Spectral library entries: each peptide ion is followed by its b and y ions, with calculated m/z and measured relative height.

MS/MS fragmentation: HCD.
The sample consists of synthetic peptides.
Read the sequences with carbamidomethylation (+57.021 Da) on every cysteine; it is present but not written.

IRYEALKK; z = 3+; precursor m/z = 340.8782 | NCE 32
BEGIN PEAKS
147.113 | 542 [y1]
194.650 | 71 [y3++]
230.168 | 100 [y4++]
270.192 | 999 [b2]
275.208 | 685 [y2]
281.653 | 43 [b4++]
388.292 | 328 [y3]
433.256 | 342 [b3]
454.272 | 143 [y7++]
459.329 | 243 [y4]
562.298 | 928 [b4]
633.336 | 599 [b5]
746.420 | 100 [b6]
END PEAKS

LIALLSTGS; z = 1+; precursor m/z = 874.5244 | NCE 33
BEGIN PEAKS
227.175 | 240 [b2]
264.119 | 40 [y3]
298.213 | 999 [b3]
351.151 | 30 [y4]
411.297 | 519 [b4]
464.235 | 30 [y5]
524.381 | 50 [b5]
577.319 | 10 [y6]
611.413 | 10 [b6]
END PEAKS

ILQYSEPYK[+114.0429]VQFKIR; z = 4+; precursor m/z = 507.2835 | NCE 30
BEGIN PEAKS
175.119 | 40 [y1]
227.175 | 100 [b2]
288.203 | 30 [y2]
355.234 | 80 [b3]
395.750 | 30 [y6++]
416.298 | 30 [y3]
431.587 | 360 [y9+++]
516.819 | 140 [y7++]
518.297 | 30 [b4]
557.967 | 10 [y12+++]
563.366 | 80 [y4]
580.310 | 10 [b13+++]
598.351 | 170 [y8++]
605.329 | 10 [b5]
638.348 | 30 [y14+++]
646.877 | 999 [y9++]
691.425 | 90 [y5]
711.399 | 40 [y10++]
734.372 | 10 [b6]
754.915 | 200 [y11++]
790.493 | 100 [y6]
836.446 | 220 [y12++]
900.476 | 20 [y13++]
1032.631 | 30 [y7]
1195.695 | 10 [y8]
1292.747 | 20 [y9]
END PEAKS

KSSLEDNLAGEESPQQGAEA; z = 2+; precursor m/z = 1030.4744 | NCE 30
BEGIN PEAKS
216.134 | 50 [b2]
219.098 | 100 [y2]
290.135 | 50 [y3]
303.166 | 30 [b3]
347.156 | 60 [y4]
416.250 | 70 [b4]
475.215 | 330 [y5]
545.293 | 150 [b5]
603.273 | 60 [y6]
660.320 | 210 [b6]
680.815 | 60 [b13++]
700.326 | 999 [y7]
729.341 | 40 [b14++]
774.363 | 130 [b7]
787.358 | 240 [y8]
793.371 | 50 [b15++]
857.400 | 150 [b16++]
885.911 | 330 [b17++]
887.447 | 360 [b8]
916.401 | 30 [y9]
921.429 | 70 [b18++]
958.484 | 599 [b9]
985.951 | 40 [b19++]
1015.505 | 180 [b10]
1102.465 | 80 [y11]
1144.548 | 290 [b11]
1173.502 | 60 [y12]
1273.591 | 290 [b12]
1360.623 | 440 [b13]
1585.734 | 50 [b15]
END PEAKS

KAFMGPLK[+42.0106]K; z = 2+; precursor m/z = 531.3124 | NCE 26
BEGIN PEAKS
147.113 | 240 [y1]
200.139 | 220 [b2]
317.218 | 220 [y2]
347.208 | 120 [b3]
430.302 | 10 [y3]
431.746 | 50 [y7++]
458.260 | 40 [b8++]
478.248 | 210 [b4]
527.355 | 230 [y4]
535.270 | 90 [b5]
584.377 | 629 [y5]
715.417 | 460 [y6]
745.407 | 190 [b7]
862.486 | 999 [y7]
915.512 | 340 [b8]
933.523 | 979 [y8]
END PEAKS